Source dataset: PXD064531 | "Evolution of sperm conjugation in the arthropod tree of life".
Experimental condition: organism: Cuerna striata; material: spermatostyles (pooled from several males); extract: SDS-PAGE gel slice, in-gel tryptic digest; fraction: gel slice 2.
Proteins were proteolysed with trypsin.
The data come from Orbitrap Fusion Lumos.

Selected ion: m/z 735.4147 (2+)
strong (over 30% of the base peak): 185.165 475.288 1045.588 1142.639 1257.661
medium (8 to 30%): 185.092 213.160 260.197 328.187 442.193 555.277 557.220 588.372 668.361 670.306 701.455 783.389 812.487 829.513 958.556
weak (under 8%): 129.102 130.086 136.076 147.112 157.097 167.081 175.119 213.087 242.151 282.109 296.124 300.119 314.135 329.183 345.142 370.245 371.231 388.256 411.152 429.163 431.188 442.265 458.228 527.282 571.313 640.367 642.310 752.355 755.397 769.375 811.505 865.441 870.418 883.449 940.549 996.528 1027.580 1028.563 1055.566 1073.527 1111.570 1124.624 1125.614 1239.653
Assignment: LVDPSEQLLSQLK
Conf.: 99%
Other candidates: nothing close
Chemical formula: C65H112N16O22; Calculated mass: 1468.8137 Da; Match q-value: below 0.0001; Protein match: ABC transporter domain-containing protein (g.20062, A0A1B6F927)
Marked peaks:
m/z 129.102: y1-H2O
m/z 130.086: y1-NH3
m/z 147.112: y1
m/z 157.097: internal-PS-CO
m/z 167.081: internal-PS-H2O
m/z 185.092: internal-PS
m/z 185.165: a2
m/z 213.087: internal-DP
m/z 213.160: b2
m/z 242.151: internal-QL
m/z 260.197: y2
m/z 282.109: internal-DPS-H2O
m/z 296.124: internal-PSE-H2O
m/z 300.119: internal-DPS
m/z 314.135: internal-PSE
m/z 328.187: b3
m/z 329.183: internal-LSQ
m/z 345.142: internal-SEQ
m/z 370.245: y3-H2O
m/z 371.231: y3-NH3
m/z 388.256: y3
m/z 429.163: internal-DPSE
m/z 442.193: internal-PSEQ
m/z 442.265: internal-QLLS
m/z 475.288: y4
m/z 555.277: internal-PSEQL
m/z 588.372: y5
m/z 668.361: internal-PSEQLL
m/z 701.455: y6
m/z 769.375: b7
m/z 811.505: y7-H2O
m/z 812.487: y7-NH3
m/z 829.513: y7
m/z 940.549: y8-H2O
m/z 958.556: y8
m/z 1027.580: y9-H2O
m/z 1028.563: y9-NH3
m/z 1045.588: y9
m/z 1124.624: y10-H2O
m/z 1125.614: y10-NH3
m/z 1142.639: y10
m/z 1239.653: y11-H2O
m/z 1257.661: y11